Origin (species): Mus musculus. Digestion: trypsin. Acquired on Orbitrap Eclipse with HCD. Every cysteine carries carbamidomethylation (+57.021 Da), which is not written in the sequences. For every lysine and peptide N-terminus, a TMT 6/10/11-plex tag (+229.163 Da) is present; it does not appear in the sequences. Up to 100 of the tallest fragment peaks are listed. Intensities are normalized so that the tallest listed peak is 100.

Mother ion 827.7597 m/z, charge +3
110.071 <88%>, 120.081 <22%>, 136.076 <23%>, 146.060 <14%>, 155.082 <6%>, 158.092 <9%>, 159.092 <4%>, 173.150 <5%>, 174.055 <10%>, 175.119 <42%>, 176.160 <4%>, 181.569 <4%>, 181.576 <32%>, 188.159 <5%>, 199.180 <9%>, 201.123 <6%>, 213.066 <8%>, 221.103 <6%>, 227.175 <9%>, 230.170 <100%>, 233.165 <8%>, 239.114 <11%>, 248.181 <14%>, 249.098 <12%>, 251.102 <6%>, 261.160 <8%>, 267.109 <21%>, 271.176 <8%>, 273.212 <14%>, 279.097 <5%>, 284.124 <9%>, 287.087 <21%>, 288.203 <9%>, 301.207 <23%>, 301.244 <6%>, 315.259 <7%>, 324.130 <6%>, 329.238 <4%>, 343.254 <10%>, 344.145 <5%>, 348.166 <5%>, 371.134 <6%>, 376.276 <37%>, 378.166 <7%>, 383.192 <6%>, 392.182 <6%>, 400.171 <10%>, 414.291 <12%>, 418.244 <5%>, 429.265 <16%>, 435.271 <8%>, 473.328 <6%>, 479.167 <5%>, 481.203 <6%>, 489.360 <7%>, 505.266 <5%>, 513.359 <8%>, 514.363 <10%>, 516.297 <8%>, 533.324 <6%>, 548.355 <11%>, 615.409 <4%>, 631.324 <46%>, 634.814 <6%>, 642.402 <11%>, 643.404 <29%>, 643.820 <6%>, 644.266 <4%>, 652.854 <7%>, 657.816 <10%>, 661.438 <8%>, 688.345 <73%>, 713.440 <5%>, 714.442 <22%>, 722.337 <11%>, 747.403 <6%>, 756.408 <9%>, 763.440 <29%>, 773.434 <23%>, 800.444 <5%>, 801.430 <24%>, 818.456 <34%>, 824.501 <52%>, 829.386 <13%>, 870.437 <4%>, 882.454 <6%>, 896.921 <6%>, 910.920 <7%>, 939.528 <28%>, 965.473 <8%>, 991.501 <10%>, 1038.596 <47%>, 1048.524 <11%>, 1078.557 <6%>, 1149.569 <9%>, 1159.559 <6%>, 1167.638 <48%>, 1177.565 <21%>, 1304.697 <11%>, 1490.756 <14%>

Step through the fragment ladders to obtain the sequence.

The precursor at m/z 827.7597 with charge 3+ has a neutral mass of 2480.257 Da.

y series, C-terminal end first, starting from the mass of water plus a proton (19.018):
y1 175.119: +156.101 = R
y2 288.203: +113.084 = L/I
y3 435.271: +147.068 = F
y4 548.355: +113.084 = L/I
y5 661.438: +113.083 = L/I
y6 824.501: +163.063 = Y
y7 939.528: +115.027 = D
y8 1038.596: +99.068 = V
y9 1167.638: +129.042 = E
y10 1304.697: +137.059 = H
y12 1490.756: +186.059 = a gap that fits A + D, or E + G (order open)
What remains between the final y ion and the whole peptide (MH+)? 990.51 = a gap that this step does not resolve

b series, reading in from the N-terminus, initial value a proton (1.007):
b1 301.207: +300.200 = A with the terminal +229.16
b2 429.265: +128.058 = Q
b3 516.297: +87.032 = S
b4 631.324: +115.027 = D
b5 688.345: +57.021 = G
b6 801.430: +113.085 = L/I
b7 991.501: +190.071 = W(+3.99)
b8 1048.524: +57.023 = G
b9 1177.565: +129.041 = E

The match is AQSDGIW(kyn)GEHEVDYILFLR (calculated mass 2480.254 Da). The masses do not tell L from I, so that choice is not read from the ladders.

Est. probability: 90%
Ion assignments:
175.12,y1
288.20,y2
435.27,y3
548.36,y4
661.44,y5
824.50,y6
939.53,y7
1038.60,y8
1167.64,y9
1304.70,y10
652.85,y10²⁺
1490.76,y12
301.21,b1
429.27,b2
516.30,b3
631.32,b4
688.35,b5
801.43,b6
991.50,b7
1048.52,b8
1177.57,b9
657.82,b10²⁺
722.34,b11²⁺
829.39,b13²⁺
910.92,b14²⁺
158.09,y1-NH3
271.18,y2-NH3
418.24,y3-NH3
1159.56,b9-H2O
273.21,a1
773.43,a6
1149.57,a9
199.18,int(IL-CO)
227.18,int(IL)
233.17,int(LF-CO)
239.11,int(EH-CO)
249.10,int(EH-H2O)
251.10,int(DY-CO)
261.16,int(LF)
267.11,int(EH)
279.10,int(DY)
324.13,int(GEH)
344.15,int(EVD)
378.17,int(VDY)
392.18,int(DYI)
481.20,int(HEVD)
505.27,int(DYIL)
110.07,imm(H)
120.08,imm(F)
136.08,imm(Y)
159.09,imm(W)
230.17,intact tag